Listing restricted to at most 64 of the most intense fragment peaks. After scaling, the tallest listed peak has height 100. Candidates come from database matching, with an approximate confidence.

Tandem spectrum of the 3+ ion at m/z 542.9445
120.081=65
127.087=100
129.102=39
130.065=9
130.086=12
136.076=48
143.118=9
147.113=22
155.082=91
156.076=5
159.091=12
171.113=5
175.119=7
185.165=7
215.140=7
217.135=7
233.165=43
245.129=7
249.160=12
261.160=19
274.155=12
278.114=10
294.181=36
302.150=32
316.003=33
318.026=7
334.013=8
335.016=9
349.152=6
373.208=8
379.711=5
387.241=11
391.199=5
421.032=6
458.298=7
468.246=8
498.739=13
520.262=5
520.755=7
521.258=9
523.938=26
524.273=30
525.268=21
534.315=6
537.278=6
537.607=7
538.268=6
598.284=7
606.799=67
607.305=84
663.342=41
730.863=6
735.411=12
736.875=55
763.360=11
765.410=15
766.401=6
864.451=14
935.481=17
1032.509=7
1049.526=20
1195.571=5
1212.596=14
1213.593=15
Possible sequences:
#1 GPFIYNAEKPSEFK [firm, 99%]
Elemental formula: C77H111N17O22
Bonds covered: 11 of 13
Protein: Phenylalanine--tRNA ligase beta subunit (WBGene00112170, A0A2A6B737)
Residues: 192-205
Species: Pristionchus pacificus
Precursor neutral mass: 1625.812 Da
Identified fragments:
120.081=65 = immonium F
127.087=100 = a(2)
129.102=39 = y(1)-H2O
130.065=9 = n/a
130.086=12 = y(1)-NH3
136.076=48 = immonium Y
143.118=9 = n/a
147.113=22 = y(1)
155.082=91 = b(2)
156.076=5 = n/a
159.091=12 = n/a
171.113=5 = n/a
175.119=7 = n/a
185.165=7 = n/a
215.140=7 = n/a
217.135=7 = internal-PF-CO
233.165=43 = internal-FI-CO
245.129=7 = internal-PF
249.160=12 = n/a
261.160=19 = internal-FI
274.155=12 = a(3)
278.114=10 = internal-YN
294.181=36 = y(2)
302.150=32 = b(3)
316.003=33 = n/a
318.026=7 = n/a
334.013=8 = n/a
335.016=9 = n/a
349.152=6 = internal-YNA
373.208=8 = n/a
379.711=5 = n/a
387.241=11 = n/a
391.199=5 = internal-IYN
421.032=6 = n/a
458.298=7 = n/a
468.246=8 = y(8)++
498.739=13 = n/a
520.262=5 = n/a
520.755=7 = n/a
521.258=9 = n/a
523.938=26 = y(13)+++
524.273=30 = y(13)+++ 13C
525.268=21 = y(9)++
534.315=6 = n/a
537.278=6 = n/a
537.607=7 = n/a
538.268=6 = internal-FIYN
598.284=7 = y(10)-NH3++
606.799=67 = y(10)++
607.305=84 = y(5)
663.342=41 = y(11)++
730.863=6 = n/a
735.411=12 = y(6)
736.875=55 = y(12)++
763.360=11 = n/a
765.410=15 = n/a
766.401=6 = n/a
864.451=14 = y(7)
935.481=17 = y(8)
1032.509=7 = y(9)-NH3
1049.526=20 = y(9)
1195.571=5 = y(10)-NH3
1212.596=14 = y(10)
1213.593=15 = y(10) 13C

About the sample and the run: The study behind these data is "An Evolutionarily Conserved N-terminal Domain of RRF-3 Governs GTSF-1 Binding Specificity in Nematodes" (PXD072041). Species listed for the study: Caenorhabditis briggsae and Pristionchus pacificus. Gravid adult lysate immunoprecipitation; short SDS-PAGE run, in-gel trypsin digestion, StageTip desalting; nano-LC C18 94 min gradient on Q Exactive Plus, top 10 data-dependent acquisition, label-free quantification with MaxQuant. The sample: material: whole animals (gravid adults); genotype: wild type; treatment: IgG control (rabbit IgG); time: adult; extract: immunoprecipitation. The peptides result from digestion with trypsin. MS instrument: Q Exactive Plus | fragmentation: HCD.